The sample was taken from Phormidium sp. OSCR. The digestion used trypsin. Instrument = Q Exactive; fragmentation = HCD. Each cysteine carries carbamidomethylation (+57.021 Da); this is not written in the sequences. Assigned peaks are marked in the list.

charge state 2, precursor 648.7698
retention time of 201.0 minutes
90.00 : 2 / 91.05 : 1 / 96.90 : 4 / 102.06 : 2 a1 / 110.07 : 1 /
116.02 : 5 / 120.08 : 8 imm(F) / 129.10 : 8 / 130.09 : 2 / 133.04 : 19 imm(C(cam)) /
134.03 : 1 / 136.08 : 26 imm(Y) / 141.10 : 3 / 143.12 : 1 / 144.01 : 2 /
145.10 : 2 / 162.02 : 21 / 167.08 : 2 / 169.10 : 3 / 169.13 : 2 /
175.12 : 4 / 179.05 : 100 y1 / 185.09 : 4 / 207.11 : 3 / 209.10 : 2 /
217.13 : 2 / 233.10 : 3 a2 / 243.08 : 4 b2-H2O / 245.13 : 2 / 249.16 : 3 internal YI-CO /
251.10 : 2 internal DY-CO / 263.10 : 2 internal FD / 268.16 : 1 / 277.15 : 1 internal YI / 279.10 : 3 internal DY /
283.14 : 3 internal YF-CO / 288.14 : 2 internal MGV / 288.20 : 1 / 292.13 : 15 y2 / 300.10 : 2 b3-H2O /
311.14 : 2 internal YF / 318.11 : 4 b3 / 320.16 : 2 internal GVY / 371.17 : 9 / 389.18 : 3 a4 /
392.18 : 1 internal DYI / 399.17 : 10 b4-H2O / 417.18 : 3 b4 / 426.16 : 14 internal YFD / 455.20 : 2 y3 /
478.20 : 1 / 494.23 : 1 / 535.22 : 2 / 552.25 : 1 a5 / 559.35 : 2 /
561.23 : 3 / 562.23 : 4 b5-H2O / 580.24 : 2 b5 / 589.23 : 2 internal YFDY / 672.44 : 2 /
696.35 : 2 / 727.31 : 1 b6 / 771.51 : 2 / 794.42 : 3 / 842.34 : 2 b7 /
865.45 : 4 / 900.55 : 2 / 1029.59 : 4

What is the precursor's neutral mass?
M = (m/z − 1.00728) × 2 = 1295.525 Da.

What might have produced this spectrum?
EMGVYFDYIC (near certain)

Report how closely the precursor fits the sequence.
We calculate m/z 648.7674, so the error is +3.7 ppm.

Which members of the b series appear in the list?
b3, b4, b5, b6 and b7.

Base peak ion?
m/z 179.05 corresponds to y1, i.e. the last residue (C), charge 1+.

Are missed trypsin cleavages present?
No missed sites.